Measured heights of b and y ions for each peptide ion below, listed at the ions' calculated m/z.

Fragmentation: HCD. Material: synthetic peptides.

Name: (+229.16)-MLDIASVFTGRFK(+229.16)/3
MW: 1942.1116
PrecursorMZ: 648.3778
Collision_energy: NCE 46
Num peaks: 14
361.211 40 b1
376.276 49 y1
474.295 11 b2
523.344 26 y2
589.322 100 b3
677.906 10 y10(2+)
702.406 30 b4
773.443 19 b5
791.961 5 y12(2+)
837.514 5 y5
860.475 19 b6
984.583 7 y6
1170.683 7 y8
1241.720 7 y9

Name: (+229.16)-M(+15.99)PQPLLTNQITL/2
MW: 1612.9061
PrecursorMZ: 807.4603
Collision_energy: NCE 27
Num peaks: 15
132.102 2 y1
233.150 21 y2
346.234 6 y3
377.206 19 b1
474.292 4 y4
602.317 60 b3
689.383 4 y6
812.454 62 b5
925.538 100 b6
1012.604 6 y9
1026.586 38 b7
1140.628 19 b8
1237.715 4 y11
1268.687 21 b9
1381.771 6 b10

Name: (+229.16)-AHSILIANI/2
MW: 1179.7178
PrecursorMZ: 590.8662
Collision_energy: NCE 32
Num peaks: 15
132.102 2 y1
246.145 12 y2
301.207 1 b1
317.182 5 y3
319.695 40 b4(2+)
376.237 100 b5(2+)
432.779 29 b6(2+)
438.266 4 b2
468.297 17 b7(2+)
525.298 14 b3
638.382 27 b4
751.466 34 b5
864.550 14 b6
935.588 9 b7
1049.630 2 b8

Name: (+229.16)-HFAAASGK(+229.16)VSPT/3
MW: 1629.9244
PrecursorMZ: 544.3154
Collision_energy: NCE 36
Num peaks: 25
120.066 2 y1
184.118 2 b1(2+)
217.118 100 y2
257.652 42 b2(2+)
293.171 90 b3(2+)
304.150 14 y3
328.690 78 b4(2+)
364.208 15 b5(2+)
367.229 78 b1
407.724 3 b6(2+)
436.235 3 b7(2+)
514.298 41 b2
585.335 57 b3
614.864 94 b8(2+)
656.372 55 b4
664.398 48 b9(2+)
707.914 43 b10(2+)
727.409 19 b5
760.477 6 y5
814.441 5 b6
817.498 11 y6
871.462 2 b7
904.530 14 y7
975.567 5 y8
1046.604 3 y9

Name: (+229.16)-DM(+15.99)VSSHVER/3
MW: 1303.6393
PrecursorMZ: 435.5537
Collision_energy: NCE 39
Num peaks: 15
175.119 71 y1
270.648 51 y4(2+)
304.162 33 y2
314.164 16 y5(2+)
345.197 58 b1
357.680 8 y6(2+)
403.230 100 y3
492.233 48 b2
540.289 41 y4
591.301 10 b3
627.321 40 y5
678.333 12 b4
714.353 34 y6
765.365 9 b5
813.421 5 y7

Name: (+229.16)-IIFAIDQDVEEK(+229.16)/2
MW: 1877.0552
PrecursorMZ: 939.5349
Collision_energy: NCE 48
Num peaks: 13
343.254 100 b1
376.276 19 y1
456.338 49 b2
505.318 11 y2
603.407 30 b3
634.361 7 y3
674.444 18 b4
733.429 6 y4
787.528 3 b5
848.456 2 y5
902.555 3 b6
1091.542 1 y7
1145.640 1 b8

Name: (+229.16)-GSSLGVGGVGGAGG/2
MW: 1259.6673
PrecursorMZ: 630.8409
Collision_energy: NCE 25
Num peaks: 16
133.061 18 y2
204.098 18 y3
261.119 17 y4
318.141 55 y5
417.209 8 y6
461.256 5 b3
474.231 10 y7
531.252 27 y8
574.340 23 b4
687.342 6 y10
730.430 88 b6
787.451 36 b7
844.473 100 b8
943.541 77 b9
1000.562 26 b10
1057.584 20 b11

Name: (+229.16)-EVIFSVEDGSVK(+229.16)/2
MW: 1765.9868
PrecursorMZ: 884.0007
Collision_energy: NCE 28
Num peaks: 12
359.213 40 b1
376.276 60 y1
458.281 60 b2
571.365 60 b3
619.398 100 y4
718.434 40 b4
734.425 20 y5
805.466 20 b5
863.467 40 y6
1049.568 40 y8
1148.604 40 b8
1196.636 40 y9

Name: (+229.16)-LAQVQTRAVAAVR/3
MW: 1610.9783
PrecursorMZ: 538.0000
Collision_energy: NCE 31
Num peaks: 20
175.119 56 y1
343.254 8 b1
345.224 4 y3
414.291 7 b2
416.262 12 y4
422.262 3 y8(2+)
513.817 17 b7(2+)
515.330 12 y5
535.825 5 y10(2+)
542.350 31 b3
549.335 4 b8(2+)
586.367 20 y6
598.869 6 b9(2+)
599.854 7 y11(2+)
634.388 22 b10(2+)
635.373 25 y12(2+)
641.418 15 b4
669.906 100 b11(2+)
719.441 59 b12(2+)
769.477 7 b5

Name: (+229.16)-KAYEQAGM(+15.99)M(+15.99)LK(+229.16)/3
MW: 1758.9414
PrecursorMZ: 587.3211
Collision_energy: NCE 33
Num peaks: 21
318.701 9 y3(2+)
361.208 22 b4(2+)
376.276 100 y1
392.219 22 y4(2+)
420.730 10 y5(2+)
425.237 8 b5(2+)
429.302 37 b2
456.248 19 y6(2+)
460.756 9 b6(2+)
489.266 23 b7(2+)
489.360 60 y2
562.784 8 b8(2+)
592.366 42 b3
636.395 52 y3
721.408 51 b4
783.431 12 y4
840.452 27 y5
849.467 29 b5
911.489 13 y6
920.504 28 b6
977.525 10 b7

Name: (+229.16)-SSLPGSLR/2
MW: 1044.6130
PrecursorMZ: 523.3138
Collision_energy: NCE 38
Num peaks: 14
175.119 99 y1
288.203 7 y2
317.202 17 b1
375.235 3 y3
404.234 42 b2
432.257 3 y4
517.318 100 b3
529.309 37 y5
614.371 2 b4
642.393 7 y6
671.393 23 b5
729.425 14 y7
758.425 37 b6
871.509 11 b7

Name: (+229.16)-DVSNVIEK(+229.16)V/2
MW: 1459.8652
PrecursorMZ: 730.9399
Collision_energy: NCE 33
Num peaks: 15
345.197 95 b1
444.266 52 b2
475.344 74 y2
531.298 29 b3
604.387 48 y3
645.341 48 b4
672.400 100 b8(2+)
717.471 67 y4
744.409 70 b5
816.539 21 y5
857.493 43 b6
930.582 15 y6
986.536 41 b7
1017.614 49 y7
1116.683 27 y8